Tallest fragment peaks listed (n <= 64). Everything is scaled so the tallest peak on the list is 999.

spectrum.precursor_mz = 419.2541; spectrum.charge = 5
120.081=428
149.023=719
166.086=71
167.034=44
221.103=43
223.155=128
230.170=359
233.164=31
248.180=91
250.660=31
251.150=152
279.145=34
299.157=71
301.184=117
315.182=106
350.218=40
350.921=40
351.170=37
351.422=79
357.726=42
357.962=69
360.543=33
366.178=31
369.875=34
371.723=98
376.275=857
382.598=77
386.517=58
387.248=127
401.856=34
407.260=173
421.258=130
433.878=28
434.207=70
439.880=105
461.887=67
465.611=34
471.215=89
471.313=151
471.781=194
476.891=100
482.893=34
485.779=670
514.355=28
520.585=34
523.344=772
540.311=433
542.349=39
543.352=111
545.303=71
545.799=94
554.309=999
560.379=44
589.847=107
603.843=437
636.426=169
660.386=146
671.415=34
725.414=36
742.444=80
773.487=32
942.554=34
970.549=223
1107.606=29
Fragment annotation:
376.275: y1 +K[TMT6plex]
523.344: y2 +F
636.426: y3 +L
773.487: y4 +H
387.248: y4++
250.660: b2++ +[TMT6plex]-NR
315.182: b3++ +E
742.444: b4 +I
371.723: b4++
421.258: b5++ +V
970.549: b6 +E
485.779: b6++
1107.606: b7 +H
554.309: b7++
369.875: b7+++
603.843: b8++ +V
660.386: b9++ +I
725.414: b4-NH3
545.303: b7-H2O++
545.799: b7-NH3++
942.554: a6
223.155: int. IH-CO
251.150: int. IH
350.218: int. HVI
366.178: int. VEH
120.081: imm(F)
230.170: tag ion
Suggested sequence: [TMT6plex]-NREIVEHVIHLFK[TMT6plex]
ID confidence: 0.99
Chemical formula: C91[13C]8H160N24[15N]2O23
Theoretical neutral mass: 2091.2359 Da
Precursor error: -0.8 ppm
Intensity explained: 64%
Backbone bonds with an ion: 11 of 12
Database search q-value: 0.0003
Organism: Homo sapiens
Observed mass: 2091.234 Da

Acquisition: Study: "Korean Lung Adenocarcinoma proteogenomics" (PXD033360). The material is from Homo sapiens. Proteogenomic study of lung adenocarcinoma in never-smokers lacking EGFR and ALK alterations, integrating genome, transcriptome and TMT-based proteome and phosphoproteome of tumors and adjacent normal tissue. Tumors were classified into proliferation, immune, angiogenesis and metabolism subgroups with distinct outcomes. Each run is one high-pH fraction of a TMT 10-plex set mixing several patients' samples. Sample details: material: lung tissue; clinical group: never-smoker lung adenocarcinoma without EGFR or ALK alteration; extract: tryptic peptides, high-pH reversed-phase fraction, global proteome; fraction: 23. The protein sample was treated with trypsin for digestion. Fragmentation: HCD; instrument: Q Exactive.